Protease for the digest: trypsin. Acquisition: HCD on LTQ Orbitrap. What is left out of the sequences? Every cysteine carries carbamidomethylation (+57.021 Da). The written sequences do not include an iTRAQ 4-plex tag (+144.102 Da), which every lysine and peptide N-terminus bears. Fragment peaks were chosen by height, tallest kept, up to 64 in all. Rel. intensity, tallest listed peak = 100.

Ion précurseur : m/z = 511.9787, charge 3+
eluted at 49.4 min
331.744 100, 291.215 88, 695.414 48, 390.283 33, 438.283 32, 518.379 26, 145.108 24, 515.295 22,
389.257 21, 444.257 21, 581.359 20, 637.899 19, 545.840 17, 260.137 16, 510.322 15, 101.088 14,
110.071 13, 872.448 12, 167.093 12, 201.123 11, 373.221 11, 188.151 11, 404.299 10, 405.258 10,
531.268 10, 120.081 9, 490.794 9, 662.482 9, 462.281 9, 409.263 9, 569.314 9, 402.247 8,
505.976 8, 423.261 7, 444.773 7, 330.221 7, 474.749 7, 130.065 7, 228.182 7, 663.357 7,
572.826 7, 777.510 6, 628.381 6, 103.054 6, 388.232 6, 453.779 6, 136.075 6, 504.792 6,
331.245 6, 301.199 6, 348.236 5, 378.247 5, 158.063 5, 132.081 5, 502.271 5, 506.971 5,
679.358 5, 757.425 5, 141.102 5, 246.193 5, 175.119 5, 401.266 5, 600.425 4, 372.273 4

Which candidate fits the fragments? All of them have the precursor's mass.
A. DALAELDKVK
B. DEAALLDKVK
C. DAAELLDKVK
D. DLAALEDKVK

D
Match counts for b and y ions: 15 for A, 11 for B, 11 for C and 19 for D.

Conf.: 99%
Ions assigned: intact tag (145.11), b1+ (260.14), y1+ (291.22), y3++ (331.74), y2-H2O+ (372.27), b2+ (373.22), int DK (388.23), y4++ (389.26), y2+ (390.28), b3+ (444.26), y5-H2O++ (444.77), y5++ (453.78), precursor-H2O+++ (505.98), y6++ (510.32), b4+ (515.30), y7++ (545.84), b8++ (572.83), y8++ (581.36), b5+ (628.38), y9++ (637.90), y3+ (662.48), b6+ (757.43), y4+ (777.51), b7+ (872.45)